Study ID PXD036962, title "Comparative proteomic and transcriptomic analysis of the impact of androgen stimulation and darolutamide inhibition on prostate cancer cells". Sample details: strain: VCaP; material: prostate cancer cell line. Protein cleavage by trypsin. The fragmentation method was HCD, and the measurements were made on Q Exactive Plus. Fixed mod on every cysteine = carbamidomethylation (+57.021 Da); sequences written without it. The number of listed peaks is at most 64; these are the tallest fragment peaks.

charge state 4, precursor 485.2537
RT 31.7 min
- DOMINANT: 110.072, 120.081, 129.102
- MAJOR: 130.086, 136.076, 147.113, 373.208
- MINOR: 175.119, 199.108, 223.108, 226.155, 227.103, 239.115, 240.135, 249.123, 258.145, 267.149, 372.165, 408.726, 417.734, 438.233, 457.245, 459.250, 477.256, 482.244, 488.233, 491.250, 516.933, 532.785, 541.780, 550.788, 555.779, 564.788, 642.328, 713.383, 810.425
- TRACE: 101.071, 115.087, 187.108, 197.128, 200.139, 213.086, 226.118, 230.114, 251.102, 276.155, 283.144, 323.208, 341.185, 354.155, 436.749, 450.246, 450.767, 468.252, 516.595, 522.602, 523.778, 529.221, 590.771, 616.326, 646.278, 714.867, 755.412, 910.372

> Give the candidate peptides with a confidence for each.
1) HTQIRPTM(ox)FPPKDPEK	high

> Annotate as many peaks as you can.
147.113 y1 | 276.155 y2 | 373.208 y3 | 187.108 y3++ | 488.233 y4 | 616.326 y5 | 713.383 y6 | 810.425 y7 | 239.115 b2 | 417.734 b7++ | 491.250 b8++ | 564.788 b9++ | 522.602 b13+++ | 129.102 y1-H2O | 130.086 y1-NH3 | 258.145 y2-H2O | 408.726 b7-H2O++ | 482.244 b8-H2O++ | 555.779 b9-H2O++ | 199.108 internal PT | 213.086 internal DP | 226.155 internal PK | 227.103 internal PE | 230.114 internal TQ | 323.208 internal PPK | 341.185 internal PKD | 438.233 internal PPKD | 101.071 imm. Q | 110.072 imm. H | 120.081 imm. F